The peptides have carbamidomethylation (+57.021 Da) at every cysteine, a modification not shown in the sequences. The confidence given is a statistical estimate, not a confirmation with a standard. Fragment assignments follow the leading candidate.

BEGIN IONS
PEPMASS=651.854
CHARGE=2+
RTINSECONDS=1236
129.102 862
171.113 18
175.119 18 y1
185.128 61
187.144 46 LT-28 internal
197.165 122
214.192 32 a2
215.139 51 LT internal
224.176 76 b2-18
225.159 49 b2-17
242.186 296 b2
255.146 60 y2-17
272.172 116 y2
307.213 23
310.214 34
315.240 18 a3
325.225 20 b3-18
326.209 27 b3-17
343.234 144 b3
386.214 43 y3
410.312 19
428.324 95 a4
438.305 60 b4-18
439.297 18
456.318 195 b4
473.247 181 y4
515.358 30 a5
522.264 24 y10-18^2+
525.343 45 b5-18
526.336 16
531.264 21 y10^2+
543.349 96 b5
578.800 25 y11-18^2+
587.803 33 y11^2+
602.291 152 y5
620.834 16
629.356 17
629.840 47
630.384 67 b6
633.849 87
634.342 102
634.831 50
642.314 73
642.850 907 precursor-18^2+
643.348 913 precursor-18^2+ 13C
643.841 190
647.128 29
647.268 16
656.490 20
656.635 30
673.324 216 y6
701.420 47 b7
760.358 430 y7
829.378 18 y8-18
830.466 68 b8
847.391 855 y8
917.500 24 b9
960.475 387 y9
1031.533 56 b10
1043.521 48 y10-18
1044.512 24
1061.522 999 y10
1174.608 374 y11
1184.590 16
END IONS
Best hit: KLTLSSAESNPR - 99%
Chemical formula: C54H95N17O20; Bond coverage: 11 of 11

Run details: Sample details: run type: standard. Frag. method: HCD. Source: synthetic peptides.